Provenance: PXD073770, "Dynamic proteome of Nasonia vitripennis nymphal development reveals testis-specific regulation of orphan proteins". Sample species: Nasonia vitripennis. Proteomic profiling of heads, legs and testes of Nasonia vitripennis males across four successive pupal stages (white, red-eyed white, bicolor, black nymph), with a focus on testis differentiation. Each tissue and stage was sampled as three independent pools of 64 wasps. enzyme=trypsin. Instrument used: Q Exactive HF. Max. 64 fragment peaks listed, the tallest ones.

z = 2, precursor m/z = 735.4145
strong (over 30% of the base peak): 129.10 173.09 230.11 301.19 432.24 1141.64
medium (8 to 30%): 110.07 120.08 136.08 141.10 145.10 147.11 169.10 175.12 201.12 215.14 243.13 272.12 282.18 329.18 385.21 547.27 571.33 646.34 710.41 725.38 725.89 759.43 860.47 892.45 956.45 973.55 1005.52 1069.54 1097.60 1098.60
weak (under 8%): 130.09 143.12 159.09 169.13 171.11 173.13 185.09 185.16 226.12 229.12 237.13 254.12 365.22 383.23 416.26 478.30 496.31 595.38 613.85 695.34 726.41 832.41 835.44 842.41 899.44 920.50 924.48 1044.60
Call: TAGVPAITLVDPTSK (99%)
Modified residues: none
Theoretical neutral mass: 1468.8137 Da
Share of listed intensity explained: 63%
Backbone bonds with an ion: 11 of 14
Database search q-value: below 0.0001
Measured neutral mass: 1468.814 Da
What each peak is: y1 147.11 | y4 432.24 | y5 547.27 | y6 646.34 | y7 759.43 | y8 860.47 | y9 973.55 | y10 1044.60 | y11 1141.64 | y11(2+) 571.33 | b2 173.09 | b3 230.11 | b4 329.18 | y1-H2O 129.10 | y1-NH3 130.09 | a2 145.10 | a4 301.19 | p-H2O(2+) 726.41 | PA-CO internal 141.10 | PA internal 169.10 | IT internal 215.14 | PAI internal 282.18 | PAIT internal 383.23 | PAITL internal 496.31 | PAITLV internal 595.38